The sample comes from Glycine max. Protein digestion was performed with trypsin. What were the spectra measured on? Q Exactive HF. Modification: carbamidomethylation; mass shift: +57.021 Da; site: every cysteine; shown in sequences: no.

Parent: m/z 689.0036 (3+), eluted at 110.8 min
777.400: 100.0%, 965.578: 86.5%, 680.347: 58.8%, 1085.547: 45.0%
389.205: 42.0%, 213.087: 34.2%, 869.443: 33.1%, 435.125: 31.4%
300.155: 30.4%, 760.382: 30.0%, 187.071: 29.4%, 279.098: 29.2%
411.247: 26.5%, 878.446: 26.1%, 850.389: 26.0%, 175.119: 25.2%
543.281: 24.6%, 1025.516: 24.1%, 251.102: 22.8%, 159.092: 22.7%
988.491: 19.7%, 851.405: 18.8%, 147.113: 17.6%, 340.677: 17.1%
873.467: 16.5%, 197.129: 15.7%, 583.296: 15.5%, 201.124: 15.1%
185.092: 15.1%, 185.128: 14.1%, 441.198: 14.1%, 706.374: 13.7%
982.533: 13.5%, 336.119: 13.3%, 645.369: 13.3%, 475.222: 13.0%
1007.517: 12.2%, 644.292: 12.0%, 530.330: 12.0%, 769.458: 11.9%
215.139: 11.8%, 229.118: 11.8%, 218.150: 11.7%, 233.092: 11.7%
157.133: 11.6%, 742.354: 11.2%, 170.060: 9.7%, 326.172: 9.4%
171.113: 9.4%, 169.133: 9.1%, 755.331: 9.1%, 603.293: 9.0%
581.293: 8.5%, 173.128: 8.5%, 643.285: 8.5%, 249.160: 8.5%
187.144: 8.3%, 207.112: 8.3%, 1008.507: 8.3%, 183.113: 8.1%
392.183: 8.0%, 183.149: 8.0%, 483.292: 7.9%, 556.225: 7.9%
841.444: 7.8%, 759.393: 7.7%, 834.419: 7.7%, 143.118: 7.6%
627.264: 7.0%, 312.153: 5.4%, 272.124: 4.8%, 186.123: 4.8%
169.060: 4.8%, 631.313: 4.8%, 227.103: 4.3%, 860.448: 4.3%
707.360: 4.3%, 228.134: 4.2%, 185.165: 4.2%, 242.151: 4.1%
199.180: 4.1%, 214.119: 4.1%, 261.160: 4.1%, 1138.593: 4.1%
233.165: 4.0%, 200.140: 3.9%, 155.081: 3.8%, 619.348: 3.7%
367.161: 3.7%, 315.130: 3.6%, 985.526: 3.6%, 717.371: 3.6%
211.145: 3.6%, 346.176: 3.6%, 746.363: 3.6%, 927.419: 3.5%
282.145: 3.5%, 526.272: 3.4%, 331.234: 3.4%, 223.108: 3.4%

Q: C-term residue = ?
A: Arginine, written R.

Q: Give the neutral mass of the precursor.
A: Computed: 2063.989 Da. Method: (m/z − 1.00728) × 3.

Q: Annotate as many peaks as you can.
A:
175.12  y1
411.25  y3
526.27  y4
583.30  y5
680.35  y6
340.68  y6^2
777.40  y7
389.21  y7^2
878.45  y8
1025.52  y9
1138.59  y10
279.10  b2
392.18  b3
927.42  b8
759.39  y7-18
760.38  y7-17
475.22  b4-18
631.31  b6-18
251.10  a2
272.12  VGD internal
336.12  GDY internal
346.18  FTP internal
367.16  PPGD internal

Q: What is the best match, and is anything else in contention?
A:
- YDLTVGDYLFTPPGDVHR 99%
Looks chimeric with: KFETLSYLPDLDDAQLAK/3 at m/z 689.69, with y1 147.11, y2 218.15, y3 331.23, y5 530.33, b5 619.35, b6 706.37, b7 869.44, y8 873.47, y9 988.49, y10 1085.55